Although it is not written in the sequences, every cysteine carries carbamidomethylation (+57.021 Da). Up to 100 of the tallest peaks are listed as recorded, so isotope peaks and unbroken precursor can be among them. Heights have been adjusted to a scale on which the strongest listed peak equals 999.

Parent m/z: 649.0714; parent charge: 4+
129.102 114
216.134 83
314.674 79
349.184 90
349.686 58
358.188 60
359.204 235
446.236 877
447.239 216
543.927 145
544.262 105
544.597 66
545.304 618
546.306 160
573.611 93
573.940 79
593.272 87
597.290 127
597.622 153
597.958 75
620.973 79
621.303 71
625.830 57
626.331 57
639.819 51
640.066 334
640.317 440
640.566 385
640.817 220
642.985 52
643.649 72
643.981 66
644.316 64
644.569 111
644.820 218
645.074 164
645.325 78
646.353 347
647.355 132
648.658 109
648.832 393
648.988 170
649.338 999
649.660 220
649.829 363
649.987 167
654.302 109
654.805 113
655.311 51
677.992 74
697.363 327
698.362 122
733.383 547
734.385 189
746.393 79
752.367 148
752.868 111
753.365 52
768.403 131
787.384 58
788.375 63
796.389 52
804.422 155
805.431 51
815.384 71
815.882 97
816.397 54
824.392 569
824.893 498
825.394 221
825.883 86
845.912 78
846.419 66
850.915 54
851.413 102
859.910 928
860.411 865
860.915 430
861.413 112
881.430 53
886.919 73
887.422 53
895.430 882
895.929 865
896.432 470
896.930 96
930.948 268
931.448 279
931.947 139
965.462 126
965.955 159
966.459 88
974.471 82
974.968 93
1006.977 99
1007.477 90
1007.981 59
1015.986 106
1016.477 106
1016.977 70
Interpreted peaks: b(17)²⁺ 859.910 | b(18)²⁺ 895.430 | y(4) 446.236 | b(17)²⁺ iso1 860.411 | b(18)²⁺ iso1 895.929 | y(5) 545.304 | b(16)²⁺ 824.392 | y(7) 733.383 | b(16)²⁺ iso1 824.893 | b(18)²⁺ iso2 896.432 | b(17)²⁺ iso2 860.915 | y(6) 646.353 | b(19)²⁺ iso1 931.448 | b(19)²⁺ 930.948 | y(3) 359.204 | b(16)²⁺ iso2 825.394 | p-NH3⁴⁺ 644.820 | y(4) iso1 447.239 | y(7) iso1 734.385 | p-NH3⁴⁺ iso1 645.074 | y(5) iso1 546.306 | y(8) 804.422 | b(18)³⁺ iso1 597.622 | b(14)²⁺ 752.367 | b(19)²⁺ iso2 931.947 | y(6) iso1 647.355 | b(18)³⁺ 597.290 | b(20)-H2O²⁺ 965.462 | b(12)²⁺ iso1 654.805 | b(17)²⁺ iso3 861.413 | p-H2O⁴⁺ 644.569 | b(14)²⁺ iso1 752.868 | b(12)²⁺ 654.302 | b(21)-H2O²⁺ 1015.986 | b(17)-H2O²⁺ iso1 851.413 | b(16)-NH3²⁺ 815.882 | b(18)²⁺ iso3 896.930 | b(20)²⁺ iso1 974.968 | b(17)³⁺ 573.611 | b(2) 216.134 | b(20)²⁺ 974.471 | b(19)³⁺ 620.973 | y(6)-H2O²⁺ 314.674 | p-NH3⁴⁺ iso2 645.325 | b(18)³⁺ iso2 597.958 | b(18)-NH3²⁺ 886.919 | b(19)³⁺ iso1 621.303 | b(16)-H2O²⁺ 815.384 | y(7)-H2O²⁺ 358.188 | b(17)-H2O²⁺ 850.915 | b(18)-NH3²⁺ iso1 887.422 | b(14)²⁺ iso2 753.365 | b(12)²⁺ iso2 655.311 | y(8) iso1 805.431
Putative peptide: SKSFDYGNLSHAPVSGAAASTVSPSR [firm]
Precursor mass error: -0.1 ppm; Cleavages seen: 11 of 25

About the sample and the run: Sample conditions: run type: standard. Method used for fragmentation: HCD. These are synthetic peptides, not a digest.